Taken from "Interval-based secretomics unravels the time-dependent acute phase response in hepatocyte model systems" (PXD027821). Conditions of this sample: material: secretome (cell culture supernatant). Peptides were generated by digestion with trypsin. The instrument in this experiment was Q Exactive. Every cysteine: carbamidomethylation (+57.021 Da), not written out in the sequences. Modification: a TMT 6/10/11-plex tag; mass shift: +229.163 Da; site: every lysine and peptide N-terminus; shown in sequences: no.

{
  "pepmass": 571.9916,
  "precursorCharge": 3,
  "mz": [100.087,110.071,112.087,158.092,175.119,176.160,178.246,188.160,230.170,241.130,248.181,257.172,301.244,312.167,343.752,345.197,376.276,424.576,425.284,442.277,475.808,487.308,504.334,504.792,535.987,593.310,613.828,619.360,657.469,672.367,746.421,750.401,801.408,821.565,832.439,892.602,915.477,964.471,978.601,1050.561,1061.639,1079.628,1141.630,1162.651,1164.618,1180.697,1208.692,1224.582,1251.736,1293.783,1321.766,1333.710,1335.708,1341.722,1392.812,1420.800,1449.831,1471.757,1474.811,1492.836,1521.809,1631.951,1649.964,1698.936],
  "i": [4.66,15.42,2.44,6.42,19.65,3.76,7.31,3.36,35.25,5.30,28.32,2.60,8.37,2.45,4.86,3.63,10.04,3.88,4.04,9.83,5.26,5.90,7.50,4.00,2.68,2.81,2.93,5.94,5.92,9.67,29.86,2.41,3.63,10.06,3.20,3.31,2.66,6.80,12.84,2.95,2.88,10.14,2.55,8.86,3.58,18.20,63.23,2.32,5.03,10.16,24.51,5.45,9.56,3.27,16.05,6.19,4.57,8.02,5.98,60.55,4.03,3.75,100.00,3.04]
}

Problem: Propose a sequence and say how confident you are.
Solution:
#1 VKYETELAM(ox)R | secure, 99%

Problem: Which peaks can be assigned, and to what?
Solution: 175.119 is y1, 343.752 is b2(2+), 425.284 is b3(2+), 978.601 is b4, 1208.692 is b6, 1321.766 is b7, 1392.812 is b8, 158.092 is y1-NH3, 442.277 is y4-CH4SO, 672.367 is y6-CH4SO, 801.408 is y7-CH4SO, 964.471 is y8-CH4SO, 1061.639 is b5-H2O, 301.244 is a1, 821.565 is a3, 1180.697 is a6, 1293.783 is a7, 112.087 is imm R-NH3, 230.170 is intact tag